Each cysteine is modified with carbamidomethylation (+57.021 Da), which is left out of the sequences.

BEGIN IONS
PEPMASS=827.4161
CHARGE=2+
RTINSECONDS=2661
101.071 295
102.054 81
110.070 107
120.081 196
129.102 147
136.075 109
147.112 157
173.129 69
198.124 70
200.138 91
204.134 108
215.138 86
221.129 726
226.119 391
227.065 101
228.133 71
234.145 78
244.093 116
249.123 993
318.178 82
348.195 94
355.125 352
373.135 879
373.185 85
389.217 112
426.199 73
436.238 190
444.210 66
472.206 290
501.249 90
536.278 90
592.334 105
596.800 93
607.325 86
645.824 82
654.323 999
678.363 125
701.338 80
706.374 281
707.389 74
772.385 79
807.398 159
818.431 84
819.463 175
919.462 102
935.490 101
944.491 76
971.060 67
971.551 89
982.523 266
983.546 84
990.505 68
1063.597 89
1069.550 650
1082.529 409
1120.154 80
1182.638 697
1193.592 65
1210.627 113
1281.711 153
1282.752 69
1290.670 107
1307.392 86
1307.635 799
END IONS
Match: EDQVLSYINGVTTSK (very high)
Mods: none
Calculated monoisotopic mass: 1652.8257 Da
Mass error: -4.9 ppm
Protein: Endothelial cell-selective adhesion molecule (ESAM, Q96AP7)
Position in protein: 81-95
Species: Homo sapiens
Neutral mass: 1652.818 Da
Stretches of unproven order: E1-Q3, G10-V11
Peak labels: 101.071 = immonium Q; 102.054 = a1; 129.102 = y1-H2O; 136.075 = immonium Y; 147.112 = y1; 227.065 = b2-H2O; 234.145 = y2; 355.125 = b3-H2O; 373.135 = b3; 436.238 = y4; 444.210 = a4; 472.206 = b4; 592.334 = y6; 706.374 = y7; 818.431 = precursor-H2O(2+); 819.463 = y8; 982.523 = y9; 1069.550 = y10; 1182.638 = y11; 1281.711 = y12

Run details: Organism: Homo sapiens. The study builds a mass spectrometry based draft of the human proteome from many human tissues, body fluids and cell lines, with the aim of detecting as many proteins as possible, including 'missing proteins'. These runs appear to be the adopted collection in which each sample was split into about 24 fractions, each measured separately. The peptides come from proteins digested with trypsin. The data were collected using HCD fragmentation.